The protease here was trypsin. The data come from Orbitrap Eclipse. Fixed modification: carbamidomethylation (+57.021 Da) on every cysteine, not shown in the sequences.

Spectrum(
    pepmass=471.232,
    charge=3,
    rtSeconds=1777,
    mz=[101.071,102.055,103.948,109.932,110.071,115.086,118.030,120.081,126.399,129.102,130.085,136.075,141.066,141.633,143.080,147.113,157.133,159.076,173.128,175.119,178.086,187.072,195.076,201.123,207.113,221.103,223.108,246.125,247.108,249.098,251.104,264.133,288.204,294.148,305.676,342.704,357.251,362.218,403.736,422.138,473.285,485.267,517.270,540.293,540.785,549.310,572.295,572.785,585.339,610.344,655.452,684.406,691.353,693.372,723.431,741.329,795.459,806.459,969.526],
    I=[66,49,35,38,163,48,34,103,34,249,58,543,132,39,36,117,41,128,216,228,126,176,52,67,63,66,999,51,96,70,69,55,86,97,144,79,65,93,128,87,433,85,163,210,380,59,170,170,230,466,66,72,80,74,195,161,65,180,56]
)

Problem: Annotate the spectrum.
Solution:
175.119: y1+ +R
288.204: y2+ +I
473.285: y4+ +GQ
610.344: y5+ +H
305.676: y5++
723.431: y6+ +L
362.218: y6++
517.270: y8++ +YM[Oxidation]
251.104: b2+ +SY
969.526: y8-CH4SO+
485.267: y8-CH4SO++
572.785: y9-NH3++
223.108: a2+
101.071: imm Q
110.071: imm H
136.075: imm Y

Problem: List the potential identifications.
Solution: SYQYM[Oxidation]LHGQIR
Reliability: 99%

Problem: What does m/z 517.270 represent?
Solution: Assignment for m/z 517.270: y8++, i.e. the last 8 residues (YMLHGQIR), charge 2+.